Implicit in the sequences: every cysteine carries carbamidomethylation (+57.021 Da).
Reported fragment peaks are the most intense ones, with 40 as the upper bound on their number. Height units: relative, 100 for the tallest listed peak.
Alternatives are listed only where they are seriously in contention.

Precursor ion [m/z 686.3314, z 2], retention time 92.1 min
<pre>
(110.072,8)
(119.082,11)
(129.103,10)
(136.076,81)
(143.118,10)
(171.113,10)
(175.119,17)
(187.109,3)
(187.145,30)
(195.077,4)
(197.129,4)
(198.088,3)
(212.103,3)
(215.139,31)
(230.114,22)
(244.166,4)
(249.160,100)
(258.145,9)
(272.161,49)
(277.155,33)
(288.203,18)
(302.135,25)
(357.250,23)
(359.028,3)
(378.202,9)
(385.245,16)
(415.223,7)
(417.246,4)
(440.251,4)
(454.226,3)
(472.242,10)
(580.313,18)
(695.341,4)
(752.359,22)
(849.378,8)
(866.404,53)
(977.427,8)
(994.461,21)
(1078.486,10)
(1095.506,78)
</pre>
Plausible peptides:
1) YITQNGDYQ(deam)LR | 0.99
Mods: deamidation on Q9 | Molecular formula: C60H90N16O21 | Theoretical neutral mass: 1370.6466 Da | Protein match: AP-1 complex subunit mu-1 (AP1M1, Q9BXS5) | Position in protein: 411-421 | Taxon: Homo sapiens | Order not fixed by the main ion series: Y1-I2
Fragment assignments: 136.076 imm(Y); 175.119 y(1)+; 187.145 int IT-CO; 197.129 int IT-H2O; 212.103 int TQ-H2O; 215.139 int IT; 230.114 int TQ; 249.160 a(2)+; 277.155 b(2)+; 288.203 y(2)+; 378.202 b(3)+; 417.246 y(3)+; 580.313 y(4)+; 695.341 y(5)+; 752.359 y(6)+; 849.378 y(7)-NH3+; 866.404 y(7)+; 977.427 y(8)-NH3+; 994.461 y(8)+; 1078.486 y(9)-NH3+; 1095.506 y(9)+

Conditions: The material is from Homo sapiens. Experimental condition: strain: HEK293T; material: cells; method: Q Exactive, data-dependent MS/MS. Digestion was done with trypsin. For these spectra the fragmentation method was HCD.